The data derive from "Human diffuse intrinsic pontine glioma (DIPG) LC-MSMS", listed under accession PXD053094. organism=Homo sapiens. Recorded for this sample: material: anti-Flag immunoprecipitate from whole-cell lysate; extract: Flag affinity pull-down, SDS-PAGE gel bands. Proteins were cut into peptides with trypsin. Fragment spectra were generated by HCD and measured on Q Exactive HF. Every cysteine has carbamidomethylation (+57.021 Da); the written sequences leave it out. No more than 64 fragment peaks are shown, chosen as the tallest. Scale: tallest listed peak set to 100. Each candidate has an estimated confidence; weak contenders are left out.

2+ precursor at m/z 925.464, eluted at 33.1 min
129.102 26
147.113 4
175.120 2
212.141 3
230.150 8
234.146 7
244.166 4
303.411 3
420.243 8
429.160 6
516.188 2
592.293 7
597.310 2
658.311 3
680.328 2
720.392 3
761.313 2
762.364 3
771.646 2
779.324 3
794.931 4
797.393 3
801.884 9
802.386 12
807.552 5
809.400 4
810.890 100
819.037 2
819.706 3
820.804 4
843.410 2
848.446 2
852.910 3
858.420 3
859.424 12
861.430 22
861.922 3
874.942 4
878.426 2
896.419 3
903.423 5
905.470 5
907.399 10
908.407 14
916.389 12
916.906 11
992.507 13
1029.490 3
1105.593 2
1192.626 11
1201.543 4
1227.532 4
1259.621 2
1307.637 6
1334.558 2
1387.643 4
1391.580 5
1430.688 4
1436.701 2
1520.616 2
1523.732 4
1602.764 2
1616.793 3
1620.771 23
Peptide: TKPSEDSLSGQKGDSVSK (confident)
PTMs: none | Elemental formula: C75H128N22O32 | Calculated monoisotopic mass: 1848.9065 Da | Matched intensity: 62% | Cleavages seen: 15 of 17 | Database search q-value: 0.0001 | From protein: RNA-binding protein FXR2 (FXR2, P51116) | Taxon: Homo sapiens | Precursor neutral mass: 1848.913 Da
Interpreted peaks:
129.102 y1-H2O
147.113 y1
212.141 b2-H2O
230.150 b2
234.146 y2
420.243 y4
429.160 internal PSED
592.293 y6
658.311 b6
720.392 y7
762.364 y15++
801.884 y16-H2O++
802.386 y16-NH3++
810.890 y16++
843.410 b17-H2O++
848.446 y8
858.420 b8
874.942 y17++
905.470 y9
992.507 y10
1105.593 y11
1192.626 y12
1307.637 y13
1430.688 b14
1436.701 y14
1523.732 y15
1602.764 y16-H2O
1616.793 b16
1620.771 y16